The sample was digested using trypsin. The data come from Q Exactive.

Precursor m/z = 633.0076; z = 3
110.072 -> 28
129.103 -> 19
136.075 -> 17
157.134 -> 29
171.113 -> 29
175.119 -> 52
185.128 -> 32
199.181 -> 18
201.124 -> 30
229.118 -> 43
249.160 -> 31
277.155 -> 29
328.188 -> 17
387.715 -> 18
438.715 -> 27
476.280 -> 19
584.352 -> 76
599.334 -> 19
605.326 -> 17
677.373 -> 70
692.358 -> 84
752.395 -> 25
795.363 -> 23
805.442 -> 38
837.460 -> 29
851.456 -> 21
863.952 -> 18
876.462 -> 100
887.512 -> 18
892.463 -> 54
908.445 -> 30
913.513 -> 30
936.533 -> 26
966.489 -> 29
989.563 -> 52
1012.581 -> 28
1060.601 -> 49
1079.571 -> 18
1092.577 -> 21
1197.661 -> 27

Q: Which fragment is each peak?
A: 175.12 (y1 +R), 476.28 (y4 +TSI), 605.33 (y5 +E), 692.36 (y6 +S), 805.44 (y7 +I), 989.56 (y9 +IA), 1060.60 (y10 +A), 1197.66 (y11 +H), 599.33 (y11(2+)), 863.95 (y16(2+)), 892.46 (y17(2+) +G), 171.11 (b2 +LG), 908.45 (b9), 1092.58 (b11 +IA), 157.13 (AI-CO internal), 185.13 (AI internal), 201.12 (IS internal), 110.07 (H immonium)

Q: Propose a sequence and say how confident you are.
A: LGGETLEHAIAISETSIR
Confidence: 99%
Close rivals: -
Apparently also in the isolation window: HLQALNPLVESIPLAQR (3+), giving 584.35 (y5), 677.37 (b6), 887.51 (b8), 913.51 (y8), 1012.58 (y9)